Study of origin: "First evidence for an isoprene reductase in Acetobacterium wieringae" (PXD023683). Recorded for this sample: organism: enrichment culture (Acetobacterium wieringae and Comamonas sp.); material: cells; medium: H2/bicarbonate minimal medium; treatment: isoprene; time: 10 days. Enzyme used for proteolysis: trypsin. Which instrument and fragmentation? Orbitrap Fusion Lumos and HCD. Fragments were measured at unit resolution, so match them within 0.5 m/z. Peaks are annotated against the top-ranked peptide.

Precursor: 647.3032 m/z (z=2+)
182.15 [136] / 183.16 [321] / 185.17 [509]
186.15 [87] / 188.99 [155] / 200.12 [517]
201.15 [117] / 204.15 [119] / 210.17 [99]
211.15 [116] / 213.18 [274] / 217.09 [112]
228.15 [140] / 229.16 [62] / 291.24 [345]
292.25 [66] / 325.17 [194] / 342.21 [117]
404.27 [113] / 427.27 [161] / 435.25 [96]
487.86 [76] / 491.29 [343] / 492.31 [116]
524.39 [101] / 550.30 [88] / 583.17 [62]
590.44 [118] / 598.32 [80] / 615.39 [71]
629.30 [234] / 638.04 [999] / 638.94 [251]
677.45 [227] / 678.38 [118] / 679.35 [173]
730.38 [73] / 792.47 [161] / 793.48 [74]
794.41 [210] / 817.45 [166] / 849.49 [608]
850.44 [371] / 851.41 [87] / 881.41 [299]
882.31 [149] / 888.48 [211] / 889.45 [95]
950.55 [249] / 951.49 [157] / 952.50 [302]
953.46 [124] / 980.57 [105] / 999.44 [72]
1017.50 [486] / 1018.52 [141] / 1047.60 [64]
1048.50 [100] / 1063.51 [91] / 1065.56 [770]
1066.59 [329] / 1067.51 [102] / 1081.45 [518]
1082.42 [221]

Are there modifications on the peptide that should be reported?
The answer is yes: oxidation on M10.

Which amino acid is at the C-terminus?
Arginine [R].

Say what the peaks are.
435.25 = y3, 550.30 = y4, 679.35 = y5, 794.41 = y6, 881.41 = y7, 952.50 = y8, 1081.45 = y9, 213.18 = b2, 342.21 = b3, 615.39 = b6, 1063.51 = y9-H2O, 185.17 = a2, 638.04 = prec-H2O++, 882.31 = y7 iso1, 953.46 = y8 iso1, 1082.42 = y9 iso1

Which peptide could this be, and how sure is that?
* LVEASDEDIM[+15.9949]R (almost certain)

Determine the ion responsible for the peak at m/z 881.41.
The annotation at m/z 881.41 is y7, which stands for the last 7 residues (SDEDIMR), charge 1+.

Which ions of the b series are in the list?
b2, b3 and b6.